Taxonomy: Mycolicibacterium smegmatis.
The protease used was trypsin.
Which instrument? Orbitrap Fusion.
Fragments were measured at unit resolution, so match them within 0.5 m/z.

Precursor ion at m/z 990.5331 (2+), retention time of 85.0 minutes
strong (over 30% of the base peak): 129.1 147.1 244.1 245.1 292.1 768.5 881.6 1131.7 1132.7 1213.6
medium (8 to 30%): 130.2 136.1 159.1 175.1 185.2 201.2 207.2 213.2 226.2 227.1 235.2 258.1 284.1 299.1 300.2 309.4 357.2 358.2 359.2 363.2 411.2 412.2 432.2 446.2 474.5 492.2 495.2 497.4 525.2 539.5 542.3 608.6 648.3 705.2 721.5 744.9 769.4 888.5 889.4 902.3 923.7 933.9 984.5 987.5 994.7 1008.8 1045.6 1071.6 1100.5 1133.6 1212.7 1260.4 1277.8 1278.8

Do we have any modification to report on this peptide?
No, none.

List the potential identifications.
AYGAEPFIHLLPEGQLPK - 0.99

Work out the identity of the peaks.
[(147.1, "y1"), (244.1, "y2"), (357.2, "y3"), (542.3, "y5"), (768.5, "y7"), (881.6, "y8"), (994.7, "y9"), (1131.7, "y10"), (744.9, "y13 2+"), (235.2, "b2"), (292.1, "b3"), (363.2, "b4"), (492.2, "b5"), (1212.7, "b11"), (129.1, "y1-H2O"), (226.2, "y2-H2O"), (207.2, "a2"), (1071.6, "a10"), (136.1, "immonium Y"), (769.4, "y7 M+1")]

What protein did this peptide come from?
N-acetyl-gamma-glutamyl-phosphate reductase (argC, I7GAG8), residues 263 to 280.